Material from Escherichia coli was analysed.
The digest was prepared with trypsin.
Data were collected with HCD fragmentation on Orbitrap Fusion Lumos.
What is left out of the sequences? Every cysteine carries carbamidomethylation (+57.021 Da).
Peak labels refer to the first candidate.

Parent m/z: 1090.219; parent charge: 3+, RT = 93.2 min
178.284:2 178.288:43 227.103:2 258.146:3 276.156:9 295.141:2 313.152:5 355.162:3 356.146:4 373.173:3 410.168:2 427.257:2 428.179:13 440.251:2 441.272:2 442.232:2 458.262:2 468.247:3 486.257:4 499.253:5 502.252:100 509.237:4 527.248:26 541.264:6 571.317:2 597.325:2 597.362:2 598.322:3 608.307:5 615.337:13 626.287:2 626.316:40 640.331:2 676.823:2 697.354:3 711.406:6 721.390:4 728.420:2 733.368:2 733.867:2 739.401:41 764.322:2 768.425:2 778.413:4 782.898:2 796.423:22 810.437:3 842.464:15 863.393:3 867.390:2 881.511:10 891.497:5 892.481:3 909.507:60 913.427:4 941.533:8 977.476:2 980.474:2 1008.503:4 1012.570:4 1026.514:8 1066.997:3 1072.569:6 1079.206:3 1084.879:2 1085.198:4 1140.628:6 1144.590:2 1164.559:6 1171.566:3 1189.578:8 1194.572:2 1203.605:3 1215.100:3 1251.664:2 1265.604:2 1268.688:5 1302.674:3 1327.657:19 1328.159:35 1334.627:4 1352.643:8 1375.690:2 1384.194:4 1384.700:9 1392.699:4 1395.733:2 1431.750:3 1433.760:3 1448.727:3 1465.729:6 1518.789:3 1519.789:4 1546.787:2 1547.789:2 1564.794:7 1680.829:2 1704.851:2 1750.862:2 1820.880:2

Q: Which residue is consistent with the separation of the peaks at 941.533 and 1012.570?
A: A gap of 71.037 fits alanine (A), residue mass 71.037.

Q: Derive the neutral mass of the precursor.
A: The value is 3267.635 Da, the product of (m/z − 1.00728) and 3.

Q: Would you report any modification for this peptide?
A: No.

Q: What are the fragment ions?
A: 258.15 = a3 | 276.16 = y2 | 355.16 = b4-H2O | 356.15 = PEE internal | 373.17 = b4 | 428.18 = PDSQ internal | 458.26 = a5 | 468.25 = b5-H2O | 486.26 = b5 | 502.25 = y4 | 541.26 = PDSQI internal | 597.33 = y5-H2O | 615.34 = y5 | 728.42 = y6 | 842.46 = y7 | 913.43 = b9 | 941.53 = y8 | 1008.50 = b10-H2O | 1012.57 = y9 | 1026.51 = b10 | 1140.63 = y10 | 1171.57 = b11-H2O | 1189.58 = b11 | 1251.66 = y11-NH3 | 1268.69 = y11 | 1334.63 = b12-H2O | 1352.64 = b12 | 1431.75 = y12 | 1448.73 = y25++ | 1465.73 = b13 | 1518.79 = y13 | 1519.79 = y13 M+1 | 1546.79 = b14-H2O | 1547.79 = b14-H2O M+1 | 1564.79 = b14 | 1704.85 = y15 | 1750.86 = b16 | 1820.88 = b17-NH3

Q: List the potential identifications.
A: LDGSLPDSQIYYLVDASYQQAVNLLPEEK
P(correct): 99%
Other contenders: none

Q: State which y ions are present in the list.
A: y2, y4, y5, y6, y7, y8, y9, y10, y11, y12, y13, y15 and y25.

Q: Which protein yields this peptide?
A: Uncharacterized protein YjbR (yjbR, P0AF51), residues 83 to 111.

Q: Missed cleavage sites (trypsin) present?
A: Missed cleavages: none.

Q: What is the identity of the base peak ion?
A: m/z 502.252 corresponds to y4, i.e. the last 4 residues (PEEK), charge 1+.